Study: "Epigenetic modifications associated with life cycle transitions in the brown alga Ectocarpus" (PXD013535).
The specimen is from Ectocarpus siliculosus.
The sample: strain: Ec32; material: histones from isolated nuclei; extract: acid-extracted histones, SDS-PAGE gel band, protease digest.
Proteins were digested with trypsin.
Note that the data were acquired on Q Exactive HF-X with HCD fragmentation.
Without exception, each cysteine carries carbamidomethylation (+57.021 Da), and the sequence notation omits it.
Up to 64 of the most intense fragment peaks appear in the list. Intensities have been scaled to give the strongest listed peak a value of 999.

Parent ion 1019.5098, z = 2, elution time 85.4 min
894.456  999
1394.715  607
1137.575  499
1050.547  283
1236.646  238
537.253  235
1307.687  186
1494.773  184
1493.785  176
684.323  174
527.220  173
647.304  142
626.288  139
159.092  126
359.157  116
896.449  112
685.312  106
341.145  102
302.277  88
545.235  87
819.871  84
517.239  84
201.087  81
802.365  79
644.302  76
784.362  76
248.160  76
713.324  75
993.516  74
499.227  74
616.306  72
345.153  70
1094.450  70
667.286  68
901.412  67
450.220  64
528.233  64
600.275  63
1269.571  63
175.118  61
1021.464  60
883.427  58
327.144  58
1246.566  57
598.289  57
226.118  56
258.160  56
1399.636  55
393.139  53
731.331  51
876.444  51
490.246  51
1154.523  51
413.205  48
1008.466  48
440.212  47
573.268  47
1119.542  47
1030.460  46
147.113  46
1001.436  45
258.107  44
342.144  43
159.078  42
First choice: AEGTWVSAVSGVPLFSSDTK, 99%
Modifications: none
Monoisotopic mass: 2037.0055 Da
Precursor error: -0.2 ppm
Bonds covered: 16 of 19
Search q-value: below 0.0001
Neutral mass: 2037.005 Da
Annotated peaks: y1 (147.113); internal GT (159.078); imm W (159.092); b2 (201.087); y2 (248.160); b3 (258.107); internal GTW-H2O (327.144); b4-H2O (341.145); internal GTW (345.153); b4 (359.157); y4 (450.220); a5 (517.239); b5-H2O (527.220); y5 (537.253); b5 (545.235); a6 (616.306); b6-H2O (626.288); b6 (644.302); internal PLFSSD (647.304); y6-NH3 (667.286); y6 (684.323); b7-H2O (713.324); b7 (731.331); b8-H2O (784.362); b8 (802.365); y8-H2O (876.444); b9-H2O (883.427); y8 (894.456); y9 (993.516); y10 (1050.547); y11 (1137.575); y12 (1236.646); y13 (1307.687); y14 (1394.715); y15 (1493.785)